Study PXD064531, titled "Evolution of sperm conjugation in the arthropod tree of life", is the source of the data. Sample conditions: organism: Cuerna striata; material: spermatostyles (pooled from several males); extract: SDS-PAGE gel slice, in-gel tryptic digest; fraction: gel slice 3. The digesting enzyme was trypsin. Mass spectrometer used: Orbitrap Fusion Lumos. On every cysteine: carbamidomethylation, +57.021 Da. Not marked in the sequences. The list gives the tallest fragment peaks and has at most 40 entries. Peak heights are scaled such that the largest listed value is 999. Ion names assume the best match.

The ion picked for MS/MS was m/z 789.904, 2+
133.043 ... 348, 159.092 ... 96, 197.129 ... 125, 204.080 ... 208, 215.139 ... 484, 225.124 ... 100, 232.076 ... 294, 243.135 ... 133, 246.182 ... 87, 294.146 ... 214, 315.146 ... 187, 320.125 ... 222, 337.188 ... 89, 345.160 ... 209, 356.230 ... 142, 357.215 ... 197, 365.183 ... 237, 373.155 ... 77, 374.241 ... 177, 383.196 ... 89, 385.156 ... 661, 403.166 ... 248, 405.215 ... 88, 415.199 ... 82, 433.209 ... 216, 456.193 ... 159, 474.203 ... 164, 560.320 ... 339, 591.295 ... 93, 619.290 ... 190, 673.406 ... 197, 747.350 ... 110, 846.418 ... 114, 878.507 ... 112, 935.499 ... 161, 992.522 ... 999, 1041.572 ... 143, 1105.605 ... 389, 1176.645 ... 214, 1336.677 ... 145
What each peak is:
* 246.18 = y2
* 374.24 = y3
* 560.32 = y4
* 673.41 = y5
* 935.50 = y7
* 992.52 = y8
* 1105.61 = y9
* 1176.65 = y10
* 1336.68 = y11
* 243.14 = b2
* 403.17 = b3
* 474.20 = b4
* 356.23 = y3-H2O
* 357.22 = y3-NH3
* 225.12 = b2-H2O
* 385.16 = b3-H2O
* 456.19 = b4-H2O
* 215.14 = a2
* 204.08 = internal CA-CO
* 232.08 = internal CA
* 315.15 = internal WQ
* 320.13 = internal GFD
* 345.16 = internal ICA
* 415.20 = internal DLW
* 433.21 = internal IGFD
* 133.04 = imm C(cam)
* 159.09 = imm W
First choice: EICAIGFDLWQVK [high, 99%]
Modifications: only the fixed ones; Calculated monoisotopic mass: 1577.7912 Da; Share of listed intensity explained: 80%; Bond coverage: 9 of 12; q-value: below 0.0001; Precursor neutral mass: 1577.793 Da; Stretches of unproven order: E1-I2, F7-D8, V12-K13